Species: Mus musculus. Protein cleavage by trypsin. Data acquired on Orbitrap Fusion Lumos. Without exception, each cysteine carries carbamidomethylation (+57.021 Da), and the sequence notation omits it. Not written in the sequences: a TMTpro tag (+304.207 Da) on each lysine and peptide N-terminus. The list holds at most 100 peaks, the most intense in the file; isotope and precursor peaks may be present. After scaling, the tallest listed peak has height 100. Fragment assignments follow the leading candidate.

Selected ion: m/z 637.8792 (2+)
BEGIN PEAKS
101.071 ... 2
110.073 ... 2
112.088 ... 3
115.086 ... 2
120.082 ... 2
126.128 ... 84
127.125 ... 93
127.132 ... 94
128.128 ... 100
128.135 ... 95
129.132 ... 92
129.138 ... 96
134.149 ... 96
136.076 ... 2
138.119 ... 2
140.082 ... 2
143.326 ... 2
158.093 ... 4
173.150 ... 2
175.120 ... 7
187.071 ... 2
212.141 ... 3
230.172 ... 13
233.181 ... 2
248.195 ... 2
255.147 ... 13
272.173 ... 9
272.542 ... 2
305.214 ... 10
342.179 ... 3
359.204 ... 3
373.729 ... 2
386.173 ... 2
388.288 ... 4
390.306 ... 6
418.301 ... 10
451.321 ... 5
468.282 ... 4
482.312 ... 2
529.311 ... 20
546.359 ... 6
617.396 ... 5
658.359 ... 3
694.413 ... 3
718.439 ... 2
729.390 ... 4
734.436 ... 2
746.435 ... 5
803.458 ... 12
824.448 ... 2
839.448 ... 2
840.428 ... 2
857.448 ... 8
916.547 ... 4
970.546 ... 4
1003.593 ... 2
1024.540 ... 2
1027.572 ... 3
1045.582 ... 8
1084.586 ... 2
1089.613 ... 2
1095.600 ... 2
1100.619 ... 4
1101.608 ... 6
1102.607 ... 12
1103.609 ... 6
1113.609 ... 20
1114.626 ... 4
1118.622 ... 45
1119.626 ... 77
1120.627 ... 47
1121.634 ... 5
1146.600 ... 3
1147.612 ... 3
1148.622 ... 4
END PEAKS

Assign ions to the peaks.
y1	175.12
y2	272.17
y3	359.20
y5	529.31
y6	658.36
y7	729.39
y8	857.45
b1	418.30
b2	546.36
b3	617.40
b4	746.44
b5	803.46
b6	916.55
b7	1003.59
b8	1100.62
y1-NH3	158.09
y2-NH3	255.15
y3-NH3	342.18
y8-H2O	839.45
y8-NH3	840.43
a1	390.31
imm(Q)	101.07
imm(R-NH3)	112.09
cleaved tag	305.21
reporter	126.13
reporter	127.13
reporter	127.13
reporter	128.13
reporter	128.14
reporter	129.13
reporter	129.14
reporter	134.15

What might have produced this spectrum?
LQAEGLSPR (high)

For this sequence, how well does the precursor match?
Calculated m/z: 637.8730; error: +9.7 ppm.

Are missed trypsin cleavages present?
Missed sites: 0.

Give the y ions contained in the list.
y1, y2, y3, y5, y6, y7 and y8.